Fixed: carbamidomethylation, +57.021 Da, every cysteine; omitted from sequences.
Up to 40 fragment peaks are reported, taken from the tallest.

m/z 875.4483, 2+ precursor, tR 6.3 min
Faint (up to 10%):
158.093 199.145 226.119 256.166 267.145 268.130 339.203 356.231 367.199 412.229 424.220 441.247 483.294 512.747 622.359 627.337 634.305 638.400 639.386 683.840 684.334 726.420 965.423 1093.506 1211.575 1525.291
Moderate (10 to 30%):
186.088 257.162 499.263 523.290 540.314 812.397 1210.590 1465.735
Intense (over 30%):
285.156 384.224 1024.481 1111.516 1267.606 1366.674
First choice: NAVVVGVSPDNAQSHQK, 99%
Formula: C73H120N24O26
Share of listed intensity explained: 93%
Backbone bonds with an ion: 10 of 16
Measured neutral mass: 1748.882 Da
Ion assignments:
- y3, 412.229
- y4, 499.263
- y7, 812.397
- y9, 1024.481
- y9 2+, 512.747
- y10, 1111.516
- y11, 1210.590
- y12, 1267.606
- y12 2+, 634.305
- y13, 1366.674
- y13 2+, 683.840
- y14, 1465.735
- b2, 186.088
- b3, 285.156
- b4, 384.224
- b5, 483.294
- b6, 540.314
- b7, 639.386
- b8, 726.420
- y10-H2O, 1093.506
- b3-H2O, 267.145
- b3-NH3, 268.130
- b4-NH3, 367.199
- b6-NH3, 523.290
- b7-NH3, 622.359
- a2, 158.093
- a3, 257.162
- a4, 356.231
- internal VV, 199.145
- internal VVG, 256.166

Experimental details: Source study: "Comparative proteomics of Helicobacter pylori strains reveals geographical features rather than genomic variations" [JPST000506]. The sample: organism: Helicobacter pylori. The protein sample was treated with trypsin for digestion.